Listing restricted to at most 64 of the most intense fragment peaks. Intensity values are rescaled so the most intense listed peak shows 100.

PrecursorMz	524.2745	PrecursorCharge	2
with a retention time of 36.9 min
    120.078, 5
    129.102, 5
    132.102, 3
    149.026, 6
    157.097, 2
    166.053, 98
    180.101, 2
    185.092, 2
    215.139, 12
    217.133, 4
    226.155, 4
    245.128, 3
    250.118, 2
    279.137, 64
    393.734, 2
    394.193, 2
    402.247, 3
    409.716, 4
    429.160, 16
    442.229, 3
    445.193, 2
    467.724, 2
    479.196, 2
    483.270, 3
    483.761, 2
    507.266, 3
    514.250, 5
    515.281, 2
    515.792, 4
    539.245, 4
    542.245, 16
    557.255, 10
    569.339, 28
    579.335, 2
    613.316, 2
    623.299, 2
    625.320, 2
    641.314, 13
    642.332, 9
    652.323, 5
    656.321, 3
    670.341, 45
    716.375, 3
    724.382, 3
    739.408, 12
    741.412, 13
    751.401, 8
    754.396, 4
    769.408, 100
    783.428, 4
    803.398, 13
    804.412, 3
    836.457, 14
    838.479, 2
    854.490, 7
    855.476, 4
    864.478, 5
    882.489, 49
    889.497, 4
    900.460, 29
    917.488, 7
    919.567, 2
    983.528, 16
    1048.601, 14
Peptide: KPTDDIVLM[Oxidation] (confidence 0.99)
Modified residues: oxidation on M9
Formula: C45H78N10O16S
Theoretical neutral mass: 1046.5318 Da
Precursor mass error: +2.5 ppm
Cleavages seen: 6 of 8
Stretches of unproven order: K1-P2, T3-D4
Peak assignments:
y1: 166.053
y2-CH4SO: 215.139
b2: 226.155
y2: 279.137
int(PTDD): 429.160
b4: 442.229
int(TDDI): 445.193
b5-H2O: 539.245
int(PTDDI): 542.245
b5: 557.255
int(PTDDIV): 641.314
b6-H2O: 652.323
b6: 670.341
a7: 741.412
b7-H2O: 751.401
b7: 769.408
b8-H2O: 864.478
b8: 882.489

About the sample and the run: The biological source of the sample is Homo sapiens. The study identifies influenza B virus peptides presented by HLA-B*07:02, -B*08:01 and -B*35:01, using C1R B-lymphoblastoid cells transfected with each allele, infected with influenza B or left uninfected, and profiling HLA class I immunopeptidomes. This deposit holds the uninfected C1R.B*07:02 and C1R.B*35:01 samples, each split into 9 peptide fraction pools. Recorded for this sample: strain: C1R.B*07:02; material: B-lymphoblastoid cells; genotype: transfected with HLA-B*07:02; treatment: uninfected; extract: HLA class I peptides immunopurified with W6/32 antibody; fraction: pool 1. The peptides were measured without protease digestion. Instrument of acquisition: Q Exactive.